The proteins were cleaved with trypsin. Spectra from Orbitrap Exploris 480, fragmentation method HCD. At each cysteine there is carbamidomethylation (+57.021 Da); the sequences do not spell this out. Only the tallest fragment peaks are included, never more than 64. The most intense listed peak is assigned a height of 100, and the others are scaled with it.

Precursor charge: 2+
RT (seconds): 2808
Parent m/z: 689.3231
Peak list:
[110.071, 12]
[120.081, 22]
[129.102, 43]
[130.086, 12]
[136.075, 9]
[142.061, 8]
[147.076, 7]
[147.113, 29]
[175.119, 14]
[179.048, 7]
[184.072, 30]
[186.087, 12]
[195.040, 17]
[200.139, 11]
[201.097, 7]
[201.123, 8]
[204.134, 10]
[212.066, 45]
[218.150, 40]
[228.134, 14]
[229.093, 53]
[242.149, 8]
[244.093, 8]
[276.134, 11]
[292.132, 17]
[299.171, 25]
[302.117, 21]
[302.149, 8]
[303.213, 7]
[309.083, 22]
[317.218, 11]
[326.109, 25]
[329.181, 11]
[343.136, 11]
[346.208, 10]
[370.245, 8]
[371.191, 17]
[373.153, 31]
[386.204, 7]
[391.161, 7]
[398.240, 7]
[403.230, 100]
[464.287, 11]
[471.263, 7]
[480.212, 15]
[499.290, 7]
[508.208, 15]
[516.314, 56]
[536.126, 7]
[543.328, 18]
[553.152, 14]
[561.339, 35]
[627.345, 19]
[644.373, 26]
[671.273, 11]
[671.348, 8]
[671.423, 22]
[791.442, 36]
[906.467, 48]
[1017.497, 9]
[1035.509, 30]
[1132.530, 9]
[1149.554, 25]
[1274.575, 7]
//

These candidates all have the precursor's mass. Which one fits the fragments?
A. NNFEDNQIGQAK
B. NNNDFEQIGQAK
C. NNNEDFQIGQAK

C, that is, NNNEDFQIGQAK. Compare the matched b and y ions: 8 for A, 10 for B and 12 for C.

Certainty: secure
Fragment assignments: imm F at 120.081 | y1-H2O at 129.102 | y1-NH3 at 130.086 | y1 at 147.113 | internal-GQ at 186.087 | y2-H2O at 200.139 | a2 at 201.097 | y2-NH3 at 201.123 | b2-NH3 at 212.066 | y2 at 218.150 | b2 at 229.093 | internal-QI at 242.149 | internal-NE at 244.093 | internal-FQ at 276.134 | internal-QIG at 299.171 | b3-NH3 at 326.109 | y3-NH3 at 329.181 | b3 at 343.136 | y3 at 346.208 | y4-NH3 at 386.204 | internal-DFQ at 391.161 | y4 at 403.230 | y5-NH3 at 499.290 | y5 at 516.314 | y6-NH3 at 627.345 | y6 at 644.373 | y7 at 791.442 | y8 at 906.467 | y9-H2O at 1017.497 | y9 at 1035.509 | y10-NH3 at 1132.530 | y10 at 1149.554